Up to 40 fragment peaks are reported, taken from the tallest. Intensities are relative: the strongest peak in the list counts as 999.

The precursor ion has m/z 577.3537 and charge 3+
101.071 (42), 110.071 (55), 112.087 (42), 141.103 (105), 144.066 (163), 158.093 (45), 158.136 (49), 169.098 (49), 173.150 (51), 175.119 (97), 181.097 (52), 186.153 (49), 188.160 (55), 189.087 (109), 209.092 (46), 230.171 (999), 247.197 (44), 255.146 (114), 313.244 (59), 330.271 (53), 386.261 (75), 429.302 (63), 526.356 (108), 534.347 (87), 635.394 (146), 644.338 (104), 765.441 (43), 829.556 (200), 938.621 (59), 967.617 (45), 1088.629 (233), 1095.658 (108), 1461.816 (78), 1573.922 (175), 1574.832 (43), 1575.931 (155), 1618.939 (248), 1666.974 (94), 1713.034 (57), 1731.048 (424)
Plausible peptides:
  [+229.1629]-K[+229.1629]IEHETGTK[+229.1629], 0.90
Formula: C68[13C]12H135N16[15N]3O22
Theoretical neutral mass: 1729.0343 Da
Precursor error: +2.9 ppm
Cleavages seen: 3 of 8
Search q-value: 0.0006
Organism: Homo sapiens
Measured neutral mass: 1729.039 Da
Stretches of unproven order: K1-E3, H4-E5, G7-K9
Identified fragments: 110.071 -> imm(H), 230.171 -> cleaved tag, 534.347 -> y3, 635.394 -> y4, 829.556 -> b3, 1095.658 -> b5

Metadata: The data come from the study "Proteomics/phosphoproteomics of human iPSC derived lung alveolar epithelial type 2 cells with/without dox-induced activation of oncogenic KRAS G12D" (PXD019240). The sample derives from Homo sapiens. Sample conditions: strain: iPSC line with NKX2-1 GFP and SFTPC tdTomato reporters; material: iPSC-derived alveolar epithelial type 2 cells; genotype: doxycycline-inducible KRAS G12D in AAVS1; extract: whole proteome; tmt mix: doxycycline vs vehicle. Protease: trypsin. Source instrument: Q Exactive HF-X. The peak lists were processed by MaxQuant, which moves fragments of known charge to their 1+ m/z.